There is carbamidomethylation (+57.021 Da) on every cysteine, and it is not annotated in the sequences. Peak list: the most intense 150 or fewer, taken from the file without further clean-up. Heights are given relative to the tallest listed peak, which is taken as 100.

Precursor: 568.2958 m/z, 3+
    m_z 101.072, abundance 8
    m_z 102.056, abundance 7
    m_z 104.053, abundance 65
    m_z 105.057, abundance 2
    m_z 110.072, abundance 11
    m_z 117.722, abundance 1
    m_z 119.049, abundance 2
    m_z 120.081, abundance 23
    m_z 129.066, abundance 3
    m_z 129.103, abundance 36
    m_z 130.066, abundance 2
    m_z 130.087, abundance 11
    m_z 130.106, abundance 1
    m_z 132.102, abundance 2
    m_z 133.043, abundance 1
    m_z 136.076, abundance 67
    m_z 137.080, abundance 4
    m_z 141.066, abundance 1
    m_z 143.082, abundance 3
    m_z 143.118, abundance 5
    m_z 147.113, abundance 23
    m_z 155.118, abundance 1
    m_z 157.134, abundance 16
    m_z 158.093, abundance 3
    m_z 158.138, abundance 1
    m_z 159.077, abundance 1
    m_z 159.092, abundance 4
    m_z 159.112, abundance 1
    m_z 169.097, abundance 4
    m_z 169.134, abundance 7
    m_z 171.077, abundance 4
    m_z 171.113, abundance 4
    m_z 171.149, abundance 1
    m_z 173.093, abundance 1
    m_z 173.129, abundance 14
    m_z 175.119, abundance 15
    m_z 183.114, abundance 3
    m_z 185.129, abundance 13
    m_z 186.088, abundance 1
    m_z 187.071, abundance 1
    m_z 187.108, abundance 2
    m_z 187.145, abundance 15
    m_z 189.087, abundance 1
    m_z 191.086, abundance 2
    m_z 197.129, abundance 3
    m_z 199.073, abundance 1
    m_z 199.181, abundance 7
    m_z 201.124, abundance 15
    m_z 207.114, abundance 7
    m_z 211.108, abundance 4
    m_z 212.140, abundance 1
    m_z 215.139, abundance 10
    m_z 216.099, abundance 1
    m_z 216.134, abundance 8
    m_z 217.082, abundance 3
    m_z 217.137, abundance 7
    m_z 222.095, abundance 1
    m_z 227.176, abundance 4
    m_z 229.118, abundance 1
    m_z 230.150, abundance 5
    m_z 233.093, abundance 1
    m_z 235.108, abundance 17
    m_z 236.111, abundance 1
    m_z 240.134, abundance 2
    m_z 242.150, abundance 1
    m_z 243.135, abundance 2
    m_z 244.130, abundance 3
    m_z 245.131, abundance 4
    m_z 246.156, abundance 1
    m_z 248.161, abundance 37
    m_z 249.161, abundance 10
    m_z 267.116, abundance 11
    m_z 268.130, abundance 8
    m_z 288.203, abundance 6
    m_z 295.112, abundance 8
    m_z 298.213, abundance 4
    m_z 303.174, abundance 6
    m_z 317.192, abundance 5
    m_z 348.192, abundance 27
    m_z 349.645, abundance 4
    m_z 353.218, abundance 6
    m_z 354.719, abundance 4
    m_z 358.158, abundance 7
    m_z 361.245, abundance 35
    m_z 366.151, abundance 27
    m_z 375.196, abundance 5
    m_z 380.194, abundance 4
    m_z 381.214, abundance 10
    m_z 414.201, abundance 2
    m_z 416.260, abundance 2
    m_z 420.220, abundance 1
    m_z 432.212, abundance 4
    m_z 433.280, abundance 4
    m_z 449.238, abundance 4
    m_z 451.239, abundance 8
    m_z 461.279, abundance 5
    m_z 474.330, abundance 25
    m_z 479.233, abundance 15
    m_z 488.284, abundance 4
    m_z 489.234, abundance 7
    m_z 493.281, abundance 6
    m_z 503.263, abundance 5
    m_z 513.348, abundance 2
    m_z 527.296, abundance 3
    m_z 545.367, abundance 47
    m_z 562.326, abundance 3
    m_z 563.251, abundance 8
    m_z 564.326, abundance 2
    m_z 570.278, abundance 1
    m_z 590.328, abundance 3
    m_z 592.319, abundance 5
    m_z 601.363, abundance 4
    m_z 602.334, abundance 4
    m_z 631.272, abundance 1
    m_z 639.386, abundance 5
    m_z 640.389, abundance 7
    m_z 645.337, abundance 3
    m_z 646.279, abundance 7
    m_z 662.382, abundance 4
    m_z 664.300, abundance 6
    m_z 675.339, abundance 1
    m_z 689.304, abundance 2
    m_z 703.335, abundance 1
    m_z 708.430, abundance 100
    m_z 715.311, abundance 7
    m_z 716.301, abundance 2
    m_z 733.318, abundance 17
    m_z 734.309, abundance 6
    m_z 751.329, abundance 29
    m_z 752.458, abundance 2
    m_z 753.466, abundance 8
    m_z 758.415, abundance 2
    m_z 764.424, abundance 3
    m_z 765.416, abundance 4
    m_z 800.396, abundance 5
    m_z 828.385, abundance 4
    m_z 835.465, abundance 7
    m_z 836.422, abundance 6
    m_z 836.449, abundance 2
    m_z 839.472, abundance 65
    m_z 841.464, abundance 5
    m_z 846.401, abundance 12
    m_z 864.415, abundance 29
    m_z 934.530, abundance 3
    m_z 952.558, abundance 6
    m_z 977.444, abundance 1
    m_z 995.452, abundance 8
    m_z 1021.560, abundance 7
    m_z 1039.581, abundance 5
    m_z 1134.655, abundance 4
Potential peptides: {"SKESMTSLMYAIITK": "99%"}
PTMs: none
Monoisotopic mass: 1701.8681 Da
Matched intensity: 72%
Bonds covered: 13 of 14
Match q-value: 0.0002
Protein: Uncharacterized protein (Tb03.48K5.840, Q582N1)
Location: 166-180
Organism: Trypanosoma brucei
Fragment annotation: E immonium (102.06), M immonium (104.05), M immonium isotope (105.06), y1-H2O (129.10), y1-NH3 (130.09), y1-H2O isotope (130.11), Y immonium (136.08), Y immonium isotope (137.08), y1 (147.11), int. AI-CO (157.13), int. AI-CO isotope (158.14), int. TS-H2O (171.08), b3++ (173.09), int. SL-CO (173.13), int. SL-H2O (183.11), int. AI (185.13), int. IT-CO (187.15), int. TS (189.09), int. IT-H2O (197.13), int. ES-H2O (199.07), int. II-CO (199.18), int. SL (201.12), int. YA-CO (207.11), int. IT (215.14), b2 (216.13), int. ES (217.08), int. LM-CO (217.14), int. II (227.18), y2-H2O (230.15), int. YA (235.11), int. YA isotope (236.11), int. LM (245.13), y2 (248.16), int. MY-CO (267.12), int. MY (295.11), int. AII (298.21), int. YAI (348.19), y6++ (354.72), y3 (361.25), int. MYA (366.15), b4-H2O (414.20), b4 (432.21), int. YAII (461.28), y4 (474.33), int. LMYA (479.23), y5 (545.37), b5 (563.25), b6 (664.30), y6 (708.43), b7-H2O (733.32), b7-NH3 (734.31), b7 (751.33), a8 (836.42), y7 (839.47), b8-H2O (846.40), b8 (864.42), y8 (952.56), b9-H2O (977.44), b9 (995.45), y9 (1039.58)

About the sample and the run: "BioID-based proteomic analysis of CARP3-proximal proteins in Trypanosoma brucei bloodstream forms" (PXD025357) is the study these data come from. This sample is of Trypanosoma brucei origin. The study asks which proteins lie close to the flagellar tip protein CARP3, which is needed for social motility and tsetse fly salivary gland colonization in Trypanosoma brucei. Recorded for this sample: material: cells; time: bloodstream form. Digestion: trypsin. Spectrometer: Q Exactive. The peak lists were processed by MaxQuant, which moves fragments of known charge to their 1+ m/z.